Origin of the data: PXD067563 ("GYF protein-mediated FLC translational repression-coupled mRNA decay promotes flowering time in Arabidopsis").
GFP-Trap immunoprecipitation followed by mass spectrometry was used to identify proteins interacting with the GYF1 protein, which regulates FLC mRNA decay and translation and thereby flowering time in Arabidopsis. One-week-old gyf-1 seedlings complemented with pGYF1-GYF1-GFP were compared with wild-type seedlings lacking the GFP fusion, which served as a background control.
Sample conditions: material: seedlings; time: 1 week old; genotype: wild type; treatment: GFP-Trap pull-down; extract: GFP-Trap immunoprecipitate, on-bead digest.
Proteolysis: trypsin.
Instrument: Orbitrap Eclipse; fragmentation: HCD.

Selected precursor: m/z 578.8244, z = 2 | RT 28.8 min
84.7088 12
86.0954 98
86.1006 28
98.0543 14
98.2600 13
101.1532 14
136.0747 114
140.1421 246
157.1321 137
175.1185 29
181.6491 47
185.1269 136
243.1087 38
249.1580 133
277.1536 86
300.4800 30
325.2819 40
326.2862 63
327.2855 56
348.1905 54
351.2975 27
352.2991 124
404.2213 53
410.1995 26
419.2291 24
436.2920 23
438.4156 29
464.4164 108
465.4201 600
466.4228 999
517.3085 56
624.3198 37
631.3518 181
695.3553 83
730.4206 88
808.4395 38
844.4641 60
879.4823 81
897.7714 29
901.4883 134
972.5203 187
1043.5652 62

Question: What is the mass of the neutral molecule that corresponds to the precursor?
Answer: With 1.00728 as the proton mass, (m/z − 1.00728) × 2 = 1155.634 Da.

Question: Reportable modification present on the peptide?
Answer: Nope.

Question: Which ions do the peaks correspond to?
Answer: y1 at 175.1185, y3 at 404.2213, y4 at 517.3085, y5 at 631.3518, y6 at 730.4206, y7 at 844.4641, y8 at 901.4883, y9 at 972.5203, y10 at 1043.5652, b2 at 185.1269, b5-NH3 at 410.1995, a2 at 157.1321, internal AGN at 243.1087, immonium L/I at 86.0954

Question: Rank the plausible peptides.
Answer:
- LAAGNVNLQTR, confident
Likely co-fragmented peptide: LYAIATTSTSK (2+), giving b2 at 277.1536, b3 at 348.1905, y6 at 624.3198, y7 at 695.3553, y8 at 808.4395, y9 at 879.4823